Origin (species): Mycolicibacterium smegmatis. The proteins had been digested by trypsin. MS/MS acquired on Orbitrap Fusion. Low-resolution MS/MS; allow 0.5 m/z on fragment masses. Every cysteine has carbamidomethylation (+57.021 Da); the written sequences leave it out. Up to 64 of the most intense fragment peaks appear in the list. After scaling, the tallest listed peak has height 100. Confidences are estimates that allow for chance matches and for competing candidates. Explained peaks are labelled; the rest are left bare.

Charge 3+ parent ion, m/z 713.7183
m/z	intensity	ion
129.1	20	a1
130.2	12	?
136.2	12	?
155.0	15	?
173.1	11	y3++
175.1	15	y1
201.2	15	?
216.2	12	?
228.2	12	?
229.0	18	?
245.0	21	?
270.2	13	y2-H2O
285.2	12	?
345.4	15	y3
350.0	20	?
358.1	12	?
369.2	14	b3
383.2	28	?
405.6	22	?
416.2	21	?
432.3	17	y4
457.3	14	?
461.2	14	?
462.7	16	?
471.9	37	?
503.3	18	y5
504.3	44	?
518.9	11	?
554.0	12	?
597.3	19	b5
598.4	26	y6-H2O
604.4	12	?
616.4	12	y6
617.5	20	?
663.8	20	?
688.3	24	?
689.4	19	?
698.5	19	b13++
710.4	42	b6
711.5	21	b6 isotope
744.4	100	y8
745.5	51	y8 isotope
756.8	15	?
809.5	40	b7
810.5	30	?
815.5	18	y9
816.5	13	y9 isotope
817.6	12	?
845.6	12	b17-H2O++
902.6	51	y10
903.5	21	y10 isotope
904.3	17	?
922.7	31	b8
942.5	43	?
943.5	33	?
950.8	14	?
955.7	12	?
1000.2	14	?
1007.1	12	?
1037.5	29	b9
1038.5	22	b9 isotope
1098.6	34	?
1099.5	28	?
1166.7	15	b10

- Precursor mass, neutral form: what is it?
  That works out to 2138.133 Da: (m/z − 1.00728) × 3.

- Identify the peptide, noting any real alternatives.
  RPDEVLVLDEASAGALASGLR, confident

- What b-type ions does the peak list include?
  b3, b5, b6, b7, b8, b9, b10 and b13.

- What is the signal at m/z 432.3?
  Peak m/z 432.3 -> y4: the last 4 residues (SGLR), charge 1+.

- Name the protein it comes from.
  DNA topoisomerase 1 (topA, A0R5D9), residues 262 to 282.